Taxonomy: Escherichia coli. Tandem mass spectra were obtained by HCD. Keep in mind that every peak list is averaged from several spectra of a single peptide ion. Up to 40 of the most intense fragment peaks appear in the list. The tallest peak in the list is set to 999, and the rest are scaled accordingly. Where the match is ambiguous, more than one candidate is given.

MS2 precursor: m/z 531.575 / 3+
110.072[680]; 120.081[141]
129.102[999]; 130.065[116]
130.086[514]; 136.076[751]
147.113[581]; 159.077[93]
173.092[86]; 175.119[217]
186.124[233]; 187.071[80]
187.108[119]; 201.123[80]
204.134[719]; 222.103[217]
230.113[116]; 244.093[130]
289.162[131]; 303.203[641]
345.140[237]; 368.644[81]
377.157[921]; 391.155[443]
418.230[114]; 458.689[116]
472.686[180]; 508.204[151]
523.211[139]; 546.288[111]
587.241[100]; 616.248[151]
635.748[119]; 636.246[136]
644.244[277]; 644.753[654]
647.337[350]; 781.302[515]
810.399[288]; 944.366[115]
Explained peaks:
147.113  y1
204.134  y2
303.203  y3
418.230  y4
546.288  y5
647.337  y6
810.399  y7
129.102  y1-H2O
130.086  y1-NH3
186.124  y2-H2O
187.108  y2-NH3
230.113  int. TQ
244.093  int. QD
345.140  int. TQD
508.204  int. YTQD
110.072  H immonium
136.076  Y immonium
What it could be:
1. CPRCWHYTQDVGK 0.99
Mods: none | Chemical formula: C69H101N21O19S2 | Calculated mass: 1591.7024 Da | From protein: Isoleucine--tRNA ligase (ileS, P00956) | Residues: 901-913 | Species: Escherichia coli | Order taken from the database: C1-H6